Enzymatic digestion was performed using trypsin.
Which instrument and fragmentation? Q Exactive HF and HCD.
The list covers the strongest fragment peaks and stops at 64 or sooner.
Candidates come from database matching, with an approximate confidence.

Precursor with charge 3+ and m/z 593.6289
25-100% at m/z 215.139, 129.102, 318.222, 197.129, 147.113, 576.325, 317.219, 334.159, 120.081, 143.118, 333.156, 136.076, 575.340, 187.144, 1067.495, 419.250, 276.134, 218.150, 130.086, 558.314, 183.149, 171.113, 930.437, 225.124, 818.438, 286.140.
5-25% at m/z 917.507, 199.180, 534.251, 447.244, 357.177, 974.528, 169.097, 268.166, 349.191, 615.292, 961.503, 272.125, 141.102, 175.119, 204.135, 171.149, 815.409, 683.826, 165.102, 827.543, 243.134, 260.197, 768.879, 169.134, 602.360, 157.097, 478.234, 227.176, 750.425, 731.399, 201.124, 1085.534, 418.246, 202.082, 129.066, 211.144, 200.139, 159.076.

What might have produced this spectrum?
ELGLDAIHDTVHEMAK - confident, 99%

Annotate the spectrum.
147.113 is y1; 218.150 is y2; 349.191 is y3; 478.234 is y4; 615.292 is y5; 815.409 is y7; 930.437 is y8; 1067.495 is y9; 534.251 is y9 2+; 683.826 is y12 2+; 768.879 is y14 2+; 243.134 is b2; 129.102 is y1-H2O; 130.086 is y1-NH3; 200.139 is y2-H2O; 201.124 is y2-NH3; 225.124 is b2-H2O; 215.139 is a2; 286.140 is int. GLD; 357.177 is int. GLDA

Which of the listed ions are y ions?
y1, y2, y3, y4, y5, y7, y8, y9, y12 and y14.

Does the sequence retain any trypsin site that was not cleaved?
Zero.

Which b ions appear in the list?
b2.